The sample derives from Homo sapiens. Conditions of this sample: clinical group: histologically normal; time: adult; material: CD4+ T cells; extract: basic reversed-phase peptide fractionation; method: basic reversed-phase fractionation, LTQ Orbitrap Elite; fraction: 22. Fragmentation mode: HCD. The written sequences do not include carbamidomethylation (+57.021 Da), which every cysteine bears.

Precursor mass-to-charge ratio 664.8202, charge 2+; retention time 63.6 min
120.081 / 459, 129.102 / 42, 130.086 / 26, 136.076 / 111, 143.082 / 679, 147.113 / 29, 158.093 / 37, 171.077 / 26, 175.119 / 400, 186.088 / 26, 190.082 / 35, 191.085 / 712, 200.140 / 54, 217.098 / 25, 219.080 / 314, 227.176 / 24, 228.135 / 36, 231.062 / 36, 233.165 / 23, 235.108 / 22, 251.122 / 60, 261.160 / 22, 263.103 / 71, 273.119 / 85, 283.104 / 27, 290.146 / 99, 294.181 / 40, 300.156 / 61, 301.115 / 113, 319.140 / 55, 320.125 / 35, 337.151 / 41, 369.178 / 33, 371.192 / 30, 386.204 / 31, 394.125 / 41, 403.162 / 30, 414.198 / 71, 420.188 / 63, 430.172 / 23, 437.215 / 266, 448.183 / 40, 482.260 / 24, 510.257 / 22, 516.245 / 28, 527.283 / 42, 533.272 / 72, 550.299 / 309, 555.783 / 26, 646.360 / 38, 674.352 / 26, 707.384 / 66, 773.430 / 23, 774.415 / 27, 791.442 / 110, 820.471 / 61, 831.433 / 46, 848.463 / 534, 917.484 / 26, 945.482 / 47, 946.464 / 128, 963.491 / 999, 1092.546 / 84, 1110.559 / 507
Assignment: SMFN(+0.98)GQLLFDR [99%]
Chemical formula: C59H89N15O18S; Theoretical neutral mass: 1327.6231 Da; Mass error: +2.1 ppm; Intensity explained: 76%; Measured neutral mass: 1327.626 Da; Residues whose order the peaks leave open: S1-M2, Q6-L7
Peak identities:
120.081 / 459 "Imm-F", 129.102 / 42 "none", 130.086 / 26 "none", 136.076 / 111 "none", 143.082 / 679 "none", 147.113 / 29 "none", 158.093 / 37 "y1-NH3", 171.077 / 26 "none", 175.119 / 400 "y1", 186.088 / 26 "int(GQ)", 190.082 / 35 "none", 191.085 / 712 "a2", 200.140 / 54 "none", 217.098 / 25 "none", 219.080 / 314 "b2", 227.176 / 24 "int(LL)", 228.135 / 36 "none", 231.062 / 36 "none", 233.165 / 23 "int(LF-CO)", 235.108 / 22 "int(FN(+0.98)-CO)", 251.122 / 60 "none", 261.160 / 22 "int(LF)", 263.103 / 71 "int(FN(+0.98))", 273.119 / 85 "y2-NH3", 283.104 / 27 "none", 290.146 / 99 "y2", 294.181 / 40 "none", 300.156 / 61 "none", 301.115 / 113 "int(N(+0.98)GQ)", 319.140 / 55 "none", 320.125 / 35 "int(FN(+0.98)G)", 337.151 / 41 "none", 369.178 / 33 "none", 371.192 / 30 "none", 386.204 / 31 "none", 394.125 / 41 "none", 403.162 / 30 "none", 414.198 / 71 "int(N(+0.98)GQL)", 420.188 / 63 "y3-NH3", 430.172 / 23 "none", 437.215 / 266 "y3", 448.183 / 40 "int(FN(+0.98)GQ)", 482.260 / 24 "none", 510.257 / 22 "none", 516.245 / 28 "none", 527.283 / 42 "none", 533.272 / 72 "y4-NH3", 550.299 / 309 "y4", 555.783 / 26 "y9^2", 646.360 / 38 "y5-NH3", 674.352 / 26 "none", 707.384 / 66 "none", 773.430 / 23 "y6-H2O", 774.415 / 27 "y6-NH3", 791.442 / 110 "y6", 820.471 / 61 "none", 831.433 / 46 "y7-NH3", 848.463 / 534 "y7", 917.484 / 26 "none", 945.482 / 47 "y8-H2O", 946.464 / 128 "y8-NH3", 963.491 / 999 "y8", 1092.546 / 84 "y9-H2O", 1110.559 / 507 "y9"